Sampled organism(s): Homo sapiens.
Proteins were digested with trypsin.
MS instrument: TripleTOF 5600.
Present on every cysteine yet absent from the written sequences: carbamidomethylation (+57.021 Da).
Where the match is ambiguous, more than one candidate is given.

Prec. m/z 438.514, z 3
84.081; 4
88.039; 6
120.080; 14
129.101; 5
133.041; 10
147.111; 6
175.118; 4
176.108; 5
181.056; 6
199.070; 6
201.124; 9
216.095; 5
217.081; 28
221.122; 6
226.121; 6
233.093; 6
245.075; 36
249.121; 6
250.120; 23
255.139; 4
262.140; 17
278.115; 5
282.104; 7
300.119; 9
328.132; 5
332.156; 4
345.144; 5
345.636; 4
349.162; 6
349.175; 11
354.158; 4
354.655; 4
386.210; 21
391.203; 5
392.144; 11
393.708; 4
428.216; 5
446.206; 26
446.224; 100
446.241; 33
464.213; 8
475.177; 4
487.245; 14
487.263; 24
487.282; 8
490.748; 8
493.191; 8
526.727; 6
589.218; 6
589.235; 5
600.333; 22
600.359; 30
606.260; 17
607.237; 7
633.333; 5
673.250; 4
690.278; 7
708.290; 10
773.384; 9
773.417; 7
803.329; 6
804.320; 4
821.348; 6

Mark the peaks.
y1 147.11
y2 262.14
y3 349.18
y4 446.22
y5 606.26
y6 2+ 354.16
y7 821.35
b2 245.08
b3 392.14
b4 493.19
b5 607.24
b6 708.29
y4-H2O 428.22
y5-NH3 589.24
y6-H2O 2+ 345.14
y6-NH3 2+ 345.64
y7-H2O 803.33
y7-NH3 804.32
y9-NH3 2+ 526.73
b4-H2O 475.18
b5-H2O 589.22
b6-H2O 690.28
a1 88.04
a2 217.08
PSD internal 300.12
FTNT internal 464.21
immonium K-NH3 84.08
immonium F 120.08

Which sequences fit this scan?
DEFTNTCPSDK (0.99)